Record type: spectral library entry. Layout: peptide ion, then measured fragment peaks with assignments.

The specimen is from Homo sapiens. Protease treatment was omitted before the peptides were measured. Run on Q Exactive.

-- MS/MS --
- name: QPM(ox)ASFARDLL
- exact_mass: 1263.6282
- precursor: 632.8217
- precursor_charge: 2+
#Mass,int,assignment
120.079,3,imm F
129.101,1,
132.102,3,y1
136.075,1,
180.113,2,
181.097,2,
191.082,5,
201.123,3,
203.102,2,
207.114,1,
208.108,9,b2-H2O
209.092,2,b2-NH3
219.079,2,
279.170,1,
292.130,1,
306.110,1,internal-M(ox)AS
330.201,1,
343.171,1,internal-ARD
352.198,2,
353.182,1,
356.126,23,b3-NH3
370.207,2,
427.163,3,b4-NH3
460.149,1,
461.134,2,
469.170,1,
469.724,1,
470.222,2,
478.159,2,
490.240,1,internal-FARD
496.185,3,
501.725,1,b9-H2O(2+)
516.312,3,y4
526.769,1,
535.275,3,
567.275,2,b10(2+)
568.792,2,y10(2+)
575.331,2,
577.274,2,
583.300,2,
583.833,2,
587.351,9,y5
615.312,2,
619.907,4,
648.313,1,
678.402,2,
734.420,18,y6
821.449,17,y7
874.474,1,y8-H2O
892.485,17,y8
908.526,2,
936.513,3,
939.433,2,
975.525,16,y9-CH4SO
1003.424,14,b9-NH3
1039.521,8,y9
1052.519,2,
1061.595,1,
1116.495,3,
1117.518,1,
1182.624,100,
1246.619,65,
Match probability: 99%

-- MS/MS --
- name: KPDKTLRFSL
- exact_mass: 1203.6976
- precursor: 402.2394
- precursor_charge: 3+
#Mass,int,assignment
120.079,5,imm F
129.017,2,
129.102,13,
132.102,13,y1
136.075,3,
157.097,2,
185.093,5,internal-PD-CO
213.086,6,internal-PD
219.133,3,y2
226.119,3,
254.161,3,
323.173,3,b3-H2O
341.183,4,b3
343.535,2,
349.889,2,
360.223,4,
367.720,3,
381.230,3,
396.899,2,
408.752,2,
411.743,2,b7-NH3(2+)
420.747,5,
432.769,6,y7(2+)
442.230,3,internal-PDKT
463.287,3,
465.293,3,
469.276,2,b4
471.279,3,
477.289,5,
481.780,3,
482.267,5,
487.250,2,
507.304,3,
514.297,2,
516.800,2,
521.304,3,
522.304,14,y4
546.313,3,
574.349,5,
605.335,3,
620.376,2,
635.386,28,y5
718.424,6,y6-H2O
733.428,2,
736.433,30,y6
864.533,18,y7
866.526,2,
927.504,7,
945.520,16,
962.541,2,y8-NH3
979.558,18,y8
989.531,2,
1030.610,11,
1038.563,7,
1040.598,7,
1056.595,12,b9-NH3
1058.601,36,y9-H2O
1073.603,21,b9
1075.635,12,
1076.609,100,y9
1093.656,37,
1169.672,5,
1187.685,22,
1206.741,93,
Match probability: 99%

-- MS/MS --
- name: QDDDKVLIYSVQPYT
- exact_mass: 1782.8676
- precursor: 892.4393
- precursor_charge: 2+
#Mass,int,assignment
120.080,5,
130.309,4,
136.075,13,imm Y
161.881,5,
170.997,5,
215.642,5,
233.129,45,internal-PY-CO
261.122,50,internal-PY
263.890,6,
283.129,24,y2
333.337,8,
362.171,39,y3-H2O
380.180,100,y3
387.085,14,
390.082,9,
490.231,18,y4-H2O
508.239,12,y4
533.242,8,
645.226,12,
666.280,8,
683.292,9,b6-H2O
701.310,12,b6
777.158,16,
797.371,13,b7-NH3
814.389,19,b7
862.642,8,
874.459,9,
910.467,8,
915.227,10,
927.470,25,b8
1041.634,12,
1090.543,13,b9
1094.451,10,
1241.579,11,
1386.677,26,b12-H2O
1404.697,22,b12
Match probability: 99%